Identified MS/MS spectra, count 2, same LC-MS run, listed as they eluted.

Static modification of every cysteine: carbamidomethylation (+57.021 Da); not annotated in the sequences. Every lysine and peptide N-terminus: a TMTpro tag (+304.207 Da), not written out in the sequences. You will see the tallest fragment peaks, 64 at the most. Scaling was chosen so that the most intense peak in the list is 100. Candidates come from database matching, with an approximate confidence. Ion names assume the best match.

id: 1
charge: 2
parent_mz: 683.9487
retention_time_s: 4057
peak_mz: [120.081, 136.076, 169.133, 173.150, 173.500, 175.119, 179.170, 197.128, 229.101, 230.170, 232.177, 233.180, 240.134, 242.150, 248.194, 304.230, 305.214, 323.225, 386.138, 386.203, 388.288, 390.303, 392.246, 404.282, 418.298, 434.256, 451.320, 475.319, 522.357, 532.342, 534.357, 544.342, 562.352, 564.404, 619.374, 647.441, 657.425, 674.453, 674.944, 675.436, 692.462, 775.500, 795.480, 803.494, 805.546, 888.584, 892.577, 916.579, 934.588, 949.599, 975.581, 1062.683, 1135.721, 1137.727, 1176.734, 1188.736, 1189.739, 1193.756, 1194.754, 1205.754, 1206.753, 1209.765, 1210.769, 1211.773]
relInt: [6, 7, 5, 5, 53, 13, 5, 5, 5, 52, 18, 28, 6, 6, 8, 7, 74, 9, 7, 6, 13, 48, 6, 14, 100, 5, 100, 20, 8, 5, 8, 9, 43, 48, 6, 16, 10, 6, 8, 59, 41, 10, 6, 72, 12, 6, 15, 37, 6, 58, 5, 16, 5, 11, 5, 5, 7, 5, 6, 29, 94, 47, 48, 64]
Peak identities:
ion	m/z
internal LQ	242.150
cleaved tag	305.214
internal GSLQ	386.203
a1	390.303
b1	418.298
y1	451.320
b2	475.319
a3	534.357
b3-H2O	544.342
b3	562.352
y2	564.404
a4	647.441
b4-H2O	657.425
y3-H2O	674.453
parent-H2O 2+	674.944
b4	675.436
y3	692.462
a5	775.500
b5	803.494
y4	805.546
a6	888.584
y5	892.577
b6	916.579
y6	949.599
Likeliest peptide: IGSLQLK (0.90)
Molecular formula: C50[13C]14H113N11[15N]4O16; Organism: Rattus norvegicus; Observed mass: 1365.883 Da

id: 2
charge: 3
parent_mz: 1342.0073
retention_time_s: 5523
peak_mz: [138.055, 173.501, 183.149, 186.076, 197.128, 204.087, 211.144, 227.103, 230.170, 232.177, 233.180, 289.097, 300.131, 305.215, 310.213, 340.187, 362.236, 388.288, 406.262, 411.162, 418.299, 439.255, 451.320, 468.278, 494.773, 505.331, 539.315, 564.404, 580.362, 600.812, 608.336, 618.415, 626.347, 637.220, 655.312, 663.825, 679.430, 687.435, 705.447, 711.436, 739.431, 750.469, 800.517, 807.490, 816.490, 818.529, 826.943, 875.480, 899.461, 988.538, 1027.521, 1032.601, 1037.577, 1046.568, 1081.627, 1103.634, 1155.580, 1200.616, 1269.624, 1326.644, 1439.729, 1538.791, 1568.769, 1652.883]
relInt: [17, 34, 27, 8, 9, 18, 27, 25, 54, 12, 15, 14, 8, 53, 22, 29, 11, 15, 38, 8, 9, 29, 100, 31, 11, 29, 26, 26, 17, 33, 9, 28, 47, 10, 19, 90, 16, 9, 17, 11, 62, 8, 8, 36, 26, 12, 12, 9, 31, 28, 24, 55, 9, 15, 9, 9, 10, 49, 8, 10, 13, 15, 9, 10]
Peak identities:
ion	m/z
cleaved tag	305.215
b1	406.262
y1	451.320
y6 2+	468.278
b2	505.331
y2	580.362
b3	618.415
b4-H2O	687.435
b4	705.447
y4	750.469
b5-H2O	800.517
y5	807.490
b5	818.529
y7	1032.601
y8	1103.634
b11	1568.769
Likeliest peptide: TVLSLFDEDEDKVEDDSNTCAPQGGLEK (0.90)
Molecular formula: C153[13C]21H278N36[15N]6O63S; Observed mass: 4023.000 Da

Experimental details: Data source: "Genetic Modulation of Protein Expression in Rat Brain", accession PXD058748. Sample from Rattus norvegicus. Conditions of this sample: material: whole brain. Proteolysis: trypsin. Fragmentation was carried out by HCD, with Orbitrap Fusion as the instrument.